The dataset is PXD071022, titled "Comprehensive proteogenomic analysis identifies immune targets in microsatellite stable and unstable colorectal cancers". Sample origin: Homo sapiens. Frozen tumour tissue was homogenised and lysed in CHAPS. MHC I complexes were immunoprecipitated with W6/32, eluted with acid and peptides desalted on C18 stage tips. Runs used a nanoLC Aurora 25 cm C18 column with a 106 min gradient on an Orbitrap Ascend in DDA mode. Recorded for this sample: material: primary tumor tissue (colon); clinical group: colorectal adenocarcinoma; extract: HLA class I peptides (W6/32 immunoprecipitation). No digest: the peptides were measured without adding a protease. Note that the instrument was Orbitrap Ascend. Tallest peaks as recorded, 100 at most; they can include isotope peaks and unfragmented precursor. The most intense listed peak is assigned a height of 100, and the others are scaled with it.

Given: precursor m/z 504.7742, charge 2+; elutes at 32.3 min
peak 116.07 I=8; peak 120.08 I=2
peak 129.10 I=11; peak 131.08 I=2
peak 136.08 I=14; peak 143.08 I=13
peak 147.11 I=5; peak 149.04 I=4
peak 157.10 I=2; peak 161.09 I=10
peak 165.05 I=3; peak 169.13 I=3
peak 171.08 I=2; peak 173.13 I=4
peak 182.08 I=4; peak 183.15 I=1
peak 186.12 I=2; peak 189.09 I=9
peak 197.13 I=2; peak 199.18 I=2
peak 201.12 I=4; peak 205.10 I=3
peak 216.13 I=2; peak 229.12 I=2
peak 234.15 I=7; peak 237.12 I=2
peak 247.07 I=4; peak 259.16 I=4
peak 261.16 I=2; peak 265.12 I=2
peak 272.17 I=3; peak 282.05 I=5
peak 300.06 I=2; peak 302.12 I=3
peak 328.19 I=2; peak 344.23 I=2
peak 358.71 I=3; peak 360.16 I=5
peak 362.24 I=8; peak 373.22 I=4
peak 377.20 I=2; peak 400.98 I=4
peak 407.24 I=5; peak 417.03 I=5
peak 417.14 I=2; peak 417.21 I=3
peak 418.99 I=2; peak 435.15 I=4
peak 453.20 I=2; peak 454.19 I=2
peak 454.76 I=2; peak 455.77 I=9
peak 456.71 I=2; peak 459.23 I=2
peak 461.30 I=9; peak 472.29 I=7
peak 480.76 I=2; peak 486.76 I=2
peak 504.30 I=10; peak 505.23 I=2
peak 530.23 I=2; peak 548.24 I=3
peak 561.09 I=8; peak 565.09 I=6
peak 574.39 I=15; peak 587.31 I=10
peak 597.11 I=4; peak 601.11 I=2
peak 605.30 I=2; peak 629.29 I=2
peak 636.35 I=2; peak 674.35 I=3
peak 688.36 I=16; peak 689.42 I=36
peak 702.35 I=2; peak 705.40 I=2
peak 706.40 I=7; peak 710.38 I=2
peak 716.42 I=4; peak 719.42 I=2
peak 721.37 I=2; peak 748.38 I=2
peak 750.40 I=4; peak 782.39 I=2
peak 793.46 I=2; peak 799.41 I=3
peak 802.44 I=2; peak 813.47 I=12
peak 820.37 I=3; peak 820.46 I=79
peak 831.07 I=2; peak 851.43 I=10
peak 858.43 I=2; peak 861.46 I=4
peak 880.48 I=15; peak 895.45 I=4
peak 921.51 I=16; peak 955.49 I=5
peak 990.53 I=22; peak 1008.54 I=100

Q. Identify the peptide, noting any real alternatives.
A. STMDLVKSK
Posterior probability: 0.99

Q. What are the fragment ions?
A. y1-18 = 129.10; y1 = 147.11; a2 = 161.09; b2-18 = 171.08; b2 = 189.09; y2-18 = 216.13; y2 = 234.15; b3-18 = 302.12; int. DLV = 328.19; y3-18 = 344.23; int. MDL = 360.16; y3 = 362.24; b4-18 = 417.14; b4 = 435.15; int. MDLV = 459.23; y4 = 461.30; b5-18 = 530.23; b5 = 548.24; y5 = 574.39; b6-18 = 629.29; y6 = 689.42; y7-18 = 802.44; y7 = 820.46; y8 = 921.51; parent = 1008.54

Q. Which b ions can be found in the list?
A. b2, b4 and b5.

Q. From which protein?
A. ATP-dependent RNA helicase DDX50 (DDX50, Q9BQ39), residues 518 to 526.